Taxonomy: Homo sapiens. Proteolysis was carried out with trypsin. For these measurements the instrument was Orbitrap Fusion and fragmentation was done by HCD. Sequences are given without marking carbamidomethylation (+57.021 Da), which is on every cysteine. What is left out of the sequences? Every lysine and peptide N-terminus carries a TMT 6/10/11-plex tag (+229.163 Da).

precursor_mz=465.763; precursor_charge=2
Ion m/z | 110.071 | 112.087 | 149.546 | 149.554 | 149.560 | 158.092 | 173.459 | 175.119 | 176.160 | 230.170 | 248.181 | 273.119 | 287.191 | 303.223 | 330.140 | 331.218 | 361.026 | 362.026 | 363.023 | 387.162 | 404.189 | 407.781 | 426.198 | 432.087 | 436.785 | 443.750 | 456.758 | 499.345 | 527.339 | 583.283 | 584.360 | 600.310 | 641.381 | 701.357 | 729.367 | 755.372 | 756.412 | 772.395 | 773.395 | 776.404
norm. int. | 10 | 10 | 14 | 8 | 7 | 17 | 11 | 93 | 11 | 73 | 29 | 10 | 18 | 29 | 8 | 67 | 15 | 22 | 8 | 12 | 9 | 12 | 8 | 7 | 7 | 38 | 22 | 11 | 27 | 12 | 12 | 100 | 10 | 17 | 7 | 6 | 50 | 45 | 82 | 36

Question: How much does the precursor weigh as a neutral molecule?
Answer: M = (m/z − 1.00728) × 2 = 929.511 Da.

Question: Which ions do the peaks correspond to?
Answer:
112.087: imm R-NH3
158.092: y1-NH3
175.119: y1
230.170: whole tag
273.119: y2-NH3
303.223: a1
330.140: y3-NH3
331.218: b1
387.162: y4-NH3
404.189: y4
426.198: int. PVGGD
456.758: p-H2O 2+
499.345: a3
527.339: b3
583.283: y6-NH3
584.360: b4
600.310: y6
641.381: b5
756.412: b6

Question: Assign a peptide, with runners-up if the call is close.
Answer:
1. TPVGGDR, probability 98%

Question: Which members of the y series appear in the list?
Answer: y1, y4 and y6.

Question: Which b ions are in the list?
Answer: b1, b3, b4, b5 and b6.